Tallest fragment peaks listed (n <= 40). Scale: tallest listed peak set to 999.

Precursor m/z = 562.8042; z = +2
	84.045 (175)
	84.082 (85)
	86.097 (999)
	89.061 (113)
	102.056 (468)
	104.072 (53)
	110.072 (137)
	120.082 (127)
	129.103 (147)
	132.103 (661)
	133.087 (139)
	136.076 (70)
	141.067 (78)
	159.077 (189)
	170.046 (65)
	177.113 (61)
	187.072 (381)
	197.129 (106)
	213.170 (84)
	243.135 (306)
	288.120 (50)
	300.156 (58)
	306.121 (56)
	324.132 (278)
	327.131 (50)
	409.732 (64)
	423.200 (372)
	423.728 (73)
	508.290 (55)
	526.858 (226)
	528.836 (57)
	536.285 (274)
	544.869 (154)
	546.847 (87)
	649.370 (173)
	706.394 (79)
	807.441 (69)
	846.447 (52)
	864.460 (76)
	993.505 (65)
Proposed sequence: GEHVILGTGEL [confident, 99%]
Formula: C49H81N13O17
Calculated mass: 1123.5873 Da
Mass error: +5.8 ppm
Source protein: 116 kDa U5 small nuclear ribonucleoprotein component (EFTUD2, Q15029)
Position in protein: 625-635
Neutral mass: 1123.594 Da
Explained peaks: imm E-H2O 84.05, imm L/I 86.10, imm E 102.06, imm H 110.07, y1 132.10, a2 159.08, b2 187.07, y2-H2O 243.14, TGE internal 288.12, y3-H2O 300.16, b3-H2O 306.12, b3 324.13, b4 423.20, b9-H2O++ 423.73, a5 508.29, b5 536.29, b6 649.37, b7 706.39, b8 807.44, b9-H2O 846.45, b9 864.46, b10 993.51

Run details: Derived from Homo sapiens. Sample details: strain: HAP1; material: cultured cells; extract: HLA class I immunopeptides (W6/32 immunoprecipitation). Enzyme field: none; sample not digested. Mass spectrometer Q Exactive HF, fragmentation HCD.